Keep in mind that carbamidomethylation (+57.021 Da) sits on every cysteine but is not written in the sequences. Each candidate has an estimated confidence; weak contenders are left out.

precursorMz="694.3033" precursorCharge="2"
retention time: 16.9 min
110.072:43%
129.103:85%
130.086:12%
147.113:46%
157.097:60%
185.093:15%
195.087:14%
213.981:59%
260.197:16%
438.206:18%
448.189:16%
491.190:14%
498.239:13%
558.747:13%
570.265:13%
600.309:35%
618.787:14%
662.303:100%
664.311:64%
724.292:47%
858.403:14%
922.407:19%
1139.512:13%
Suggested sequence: SPSGHEEPCM(+15.99)LK
Confidence: 0.99
PTMs: oxidation on M10 | Molecular formula: C56H90N16O21S2 | Calculated mass: 1386.5908 Da | Cleavages seen: 7 of 11 | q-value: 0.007 | Protein: Uncharacterized protein (DPMN_118122, A0A9D4JN80) | Position in protein: 3182-3193 | Protein's organism: Dreissena polymorpha | Residues whose order the peaks leave open: S1-P2, G4-H5, P8-C9
Peak annotations: imm. H = 110.072 | y(1)-H2O = 129.103 | y(1)-NH3 = 130.086 | y(1) = 147.113 | a(2) = 157.097 | b(2) = 185.093 | internal GH = 195.087 | y(2) = 260.197 | b(5)-H2O = 448.189 | b(9) 2+ = 491.190 | y(9) 2+ = 558.747 | prec-CH4SO 2+ = 662.303 | y(5) = 664.311 | b(7) = 724.292 | y(7)-CH4SO = 858.403 | y(7) = 922.407 | y(10)-CH4SO = 1139.512

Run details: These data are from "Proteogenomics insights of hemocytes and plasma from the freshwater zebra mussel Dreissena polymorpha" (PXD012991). Organism(s): Dreissena polymorpha. The proteins underwent trypsin digestion. Recorded on Q Exactive.